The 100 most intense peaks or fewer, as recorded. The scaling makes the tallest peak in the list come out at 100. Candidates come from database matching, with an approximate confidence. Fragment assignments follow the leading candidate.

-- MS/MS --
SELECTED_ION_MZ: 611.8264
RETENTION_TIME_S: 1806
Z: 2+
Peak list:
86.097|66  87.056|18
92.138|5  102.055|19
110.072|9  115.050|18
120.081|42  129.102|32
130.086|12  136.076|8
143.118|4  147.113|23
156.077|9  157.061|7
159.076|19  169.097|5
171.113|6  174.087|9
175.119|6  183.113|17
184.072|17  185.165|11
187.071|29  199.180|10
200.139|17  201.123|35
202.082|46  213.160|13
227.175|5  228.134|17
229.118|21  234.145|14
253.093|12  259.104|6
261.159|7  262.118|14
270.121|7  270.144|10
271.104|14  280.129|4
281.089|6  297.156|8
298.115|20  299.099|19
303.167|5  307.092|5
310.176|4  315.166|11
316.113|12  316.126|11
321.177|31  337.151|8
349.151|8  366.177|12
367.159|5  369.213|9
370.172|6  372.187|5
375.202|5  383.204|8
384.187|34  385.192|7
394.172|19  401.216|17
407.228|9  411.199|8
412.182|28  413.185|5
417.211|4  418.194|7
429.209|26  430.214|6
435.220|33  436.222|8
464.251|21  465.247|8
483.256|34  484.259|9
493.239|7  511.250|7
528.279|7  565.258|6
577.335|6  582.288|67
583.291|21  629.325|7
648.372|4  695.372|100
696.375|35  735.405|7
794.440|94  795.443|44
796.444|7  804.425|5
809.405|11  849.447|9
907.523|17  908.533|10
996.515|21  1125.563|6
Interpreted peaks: 147.113 = y1 +K; 234.145 = y2 +S; 321.177 = y3 +S; 435.220 = y4 +N; 582.288 = y5 +F; 695.372 = y6 +I; 794.440 = y7 +V; 907.523 = y8 +L; 115.050 = b2 +GG; 202.082 = b3 +S; 316.126 = b4 +N; 429.209 = b5 +L; 528.279 = b6 +V; 129.102 = y1-18; 130.086 = y1-17; 303.167 = y3-18; 417.211 = y4-18; 418.194 = y4-17; 565.258 = y5-17; 184.072 = b3-18; 298.115 = b4-18; 299.099 = b4-17; 411.199 = b5-18; 412.182 = b5-17; 511.250 = b6-17; 87.056 = a2; 174.087 = a3; 401.216 = a5; 185.165 = int(LV-28); 200.139 = int(NL-28); 213.160 = int(LV); 228.134 = int(NL); 259.104 = int(GSN); 261.159 = int(IF); 262.118 = int(FN); 297.156 = int(SNL-18); 315.166 = int(SNL); 349.151 = int(FNS); 372.187 = int(GSNL); 375.202 = int(IFN); 86.097 = L/I immonium; 120.081 = F immonium; 413.185 = b5-17+i; 430.214 = b5+i; 436.222 = y4+i; 583.291 = y5+i; 696.375 = y6+i; 795.443 = y7+i; 796.444 = y7+2i; 908.533 = y8+i
Putative IDs:
1) GGSNLVIFNSSK 99%
Modified residues: none
Elemental formula: C53H87N15O18
Theoretical neutral mass: 1221.6354 Da
Error: +2.4 ppm
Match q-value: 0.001
From protein: Extracellular solute-binding protein family 1 (Cthe_1020, A3DE73)
Protein positions: 333-344
Organism: Acetivibrio thermocellus
Neutral mass: 1221.638 Da
Termini: one end was not made by the enzyme
Residues the ladder does not order: none

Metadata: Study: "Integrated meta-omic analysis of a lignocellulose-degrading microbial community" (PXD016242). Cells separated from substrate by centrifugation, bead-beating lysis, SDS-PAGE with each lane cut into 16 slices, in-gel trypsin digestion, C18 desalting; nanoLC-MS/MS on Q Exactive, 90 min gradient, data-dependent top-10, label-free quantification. Recorded for this sample: organism: SEM1b microbial consortium (Ruminiclostridium thermocellum, Coprothermobacter proteolyticus, Methanothermobacter thermautotrophicus and others); material: cells from culture; medium: spruce cellulose medium; time: 23 h. Protease for the digest: trypsin. The mass spectrometer used was Q Exactive, with HCD as the fragmentation method.